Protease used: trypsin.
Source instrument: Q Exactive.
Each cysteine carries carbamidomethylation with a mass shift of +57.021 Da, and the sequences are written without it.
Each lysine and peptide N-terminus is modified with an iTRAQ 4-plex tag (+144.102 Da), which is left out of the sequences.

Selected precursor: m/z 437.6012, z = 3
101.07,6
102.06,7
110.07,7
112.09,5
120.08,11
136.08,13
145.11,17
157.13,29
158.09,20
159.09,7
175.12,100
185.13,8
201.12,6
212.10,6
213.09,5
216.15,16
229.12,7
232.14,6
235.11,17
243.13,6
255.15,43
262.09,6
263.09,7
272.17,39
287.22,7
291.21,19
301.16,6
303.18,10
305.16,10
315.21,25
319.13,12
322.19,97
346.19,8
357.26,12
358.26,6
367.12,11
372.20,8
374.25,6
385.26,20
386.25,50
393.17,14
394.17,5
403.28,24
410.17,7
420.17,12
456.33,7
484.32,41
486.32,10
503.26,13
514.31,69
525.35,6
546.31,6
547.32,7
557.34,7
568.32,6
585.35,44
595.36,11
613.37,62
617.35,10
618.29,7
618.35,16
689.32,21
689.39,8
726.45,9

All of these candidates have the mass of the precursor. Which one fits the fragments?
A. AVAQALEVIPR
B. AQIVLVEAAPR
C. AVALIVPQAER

Final answer: A, AVAQALEVIPR.

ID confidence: near certain
What each peak is:
- y1, 175.12
- y2, 272.17
- y3, 385.26
- y4, 484.32
- y5, 613.37
- y6, 726.45
- b1, 216.15
- b2, 315.21
- b3, 386.25
- b4, 514.31
- b5, 585.35
- y1-17, 158.09
- y2-17, 255.15
- y5-18, 595.36
- b5-17, 568.32
- a2, 287.22
- a3, 358.26
- a4, 486.32
- internal-AL-28, 157.13
- internal-AL, 185.13
- internal-EV-28, 201.12
- internal-EV, 229.12
- internal-LE, 243.13
- Imm-Q, 101.07
- Imm-E, 102.06
- Imm-R-17, 112.09
- intact tag, 145.11